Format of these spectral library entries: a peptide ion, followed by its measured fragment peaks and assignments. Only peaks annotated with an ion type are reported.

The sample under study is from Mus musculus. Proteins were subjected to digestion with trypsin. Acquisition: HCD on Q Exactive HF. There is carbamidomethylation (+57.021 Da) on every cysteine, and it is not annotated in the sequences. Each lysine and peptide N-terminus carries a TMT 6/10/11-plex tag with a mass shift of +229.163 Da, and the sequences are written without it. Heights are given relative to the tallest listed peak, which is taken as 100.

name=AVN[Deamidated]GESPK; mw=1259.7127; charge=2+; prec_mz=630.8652
Mass	Relative [%]	assignment
230.170	100	intact tag
273.212	24	a1
301.207	47	b1
372.280	11	a2
376.275	22	y1
400.275	18	b2
473.328	50	y2
515.302	62	b3
560.360	18	y3
572.324	7	b4
673.372	11	a5
689.403	2	y4
701.366	25	b5
746.424	28	y5
760.403	5	a6
770.389	2	b6-H2O
788.398	15	b6
861.451	11	y6
960.518	5	y7
$$$$
P(correct): 99%

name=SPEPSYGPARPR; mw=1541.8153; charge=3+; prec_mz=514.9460
Mass	Relative [%]	assignment
136.076	100	immonium Y
157.097	19	int PS-CO
175.119	27	y1
185.092	17	int PS
199.108	18	int PE-CO
227.103	20	int PE
230.170	75	intact tag
255.145	13	y2-NH3
272.172	22	y2
289.207	18	a1
317.202	57	b1
482.284	11	y4-NH3
500.770	23	y9++
543.298	96	b3
579.336	20	y5-NH3
636.358	34	y6-NH3
653.384	18	y6
699.389	13	a5
709.372	16	b5-H2O
727.383	22	b5
799.422	15	y7-NH3
886.456	9	y8-NH3
983.504	11	y9-NH3
1000.533	11	y9
$$$$
P(correct): 99%

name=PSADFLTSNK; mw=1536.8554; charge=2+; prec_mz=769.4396
Mass	Relative [%]	assignment
120.081	4	immonium F
230.170	100	intact tag
376.276	20	y1
386.260	4	a2
414.254	8	b2
457.298	3	a3
485.292	5	b3
490.319	5	y2
577.351	5	y3
600.320	37	b4
678.399	5	y4
747.387	13	b5
791.485	7	y5
860.471	4	b6
938.553	4	y6
$$$$
P(correct): 99%

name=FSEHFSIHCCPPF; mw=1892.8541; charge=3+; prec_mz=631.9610
Mass	Relative [%]	assignment
120.081	60	immonium F
133.043	67	immonium C(cam)
230.171	55	intact tag
263.139	100	y2
360.192	51	y3
377.239	16	b1
473.735	19	b6-H2O++
482.740	11	b6++
565.320	19	a3
593.314	70	b3
730.373	20	b4
964.471	20	b6
$$$$
P(correct): 99%

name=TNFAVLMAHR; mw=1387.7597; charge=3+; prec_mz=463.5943
Mass	Relative [%]	assignment
120.081	100	immonium F
158.092	24	y1-NH3
175.119	84	y1
209.103	7	int AH
230.170	45	intact tag
295.151	8	y2-NH3
331.217	7	b1
366.188	7	y3-NH3
383.214	31	y3
417.265	15	a2
445.260	94	b2
514.255	40	y4
564.334	49	a3
592.329	92	b3
627.339	31	y5
635.372	18	a4
663.366	53	b4
762.433	8	b5
$$$$
P(correct): 99%